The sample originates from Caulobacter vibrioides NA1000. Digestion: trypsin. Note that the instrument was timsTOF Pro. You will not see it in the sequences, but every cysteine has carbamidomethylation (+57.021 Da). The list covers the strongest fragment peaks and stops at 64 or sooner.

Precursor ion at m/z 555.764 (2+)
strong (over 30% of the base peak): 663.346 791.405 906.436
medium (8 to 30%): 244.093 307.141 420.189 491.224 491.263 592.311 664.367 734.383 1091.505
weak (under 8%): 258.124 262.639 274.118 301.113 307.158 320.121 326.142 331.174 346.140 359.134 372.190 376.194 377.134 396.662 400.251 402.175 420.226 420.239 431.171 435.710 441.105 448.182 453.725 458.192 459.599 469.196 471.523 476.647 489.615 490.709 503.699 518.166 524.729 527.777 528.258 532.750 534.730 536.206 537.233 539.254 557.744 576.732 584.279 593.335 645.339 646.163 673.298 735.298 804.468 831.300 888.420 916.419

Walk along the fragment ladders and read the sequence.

Since the precursor at m/z 555.764 has charge 2+, its neutral mass is 1109.513 Da.

y series, read from the C-terminus, beginning at water plus a proton (19.018):
y2 307.141: +288.123 = perhaps C(+57.02) + K (order unknown)
y3 420.226: +113.085 = L/I
y4 491.263: +71.037 = A
y5 592.311: +101.048 = T
y6 663.346: +71.035 = A
y7 734.383: +71.037 = A
y8 791.405: +57.022 = G
y9 906.436: +115.031 = D
Difference between MH+ and the last y ion: 204.08 = perhaps F + G (order unknown)

Starting from a proton (1.007), the b series reads from the N-terminus:
b? 320.121: +319.114 = a gap (residues unknown)
b? 448.182: +128.061 = perhaps Q, or A + G (order unknown)

Partial sequence: {204.08}DGAATAL{288.123}. I and L are not distinguished.

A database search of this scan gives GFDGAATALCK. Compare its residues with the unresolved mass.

Gap 204.08 -> GF (204.090)
Gap 288.123 -> C(cam)K (288.126)
Peptide mass: 1109.518 Da (calculated).

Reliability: confident, 99%
Interpreted peaks: 307.141 = y2, 420.226 = y3, 491.263 = y4, 592.311 = y5, 663.346 = y6, 734.383 = y7, 791.405 = y8, 906.436 = y9, 453.725 = y9^2+, 320.121 = b3, 448.182 = b5, 645.339 = y6-H2O, 888.420 = y9-H2O, 359.134 = b4-H2O, 673.298 = b8-H2O, 420.189 = a5, 244.093 = DGA internal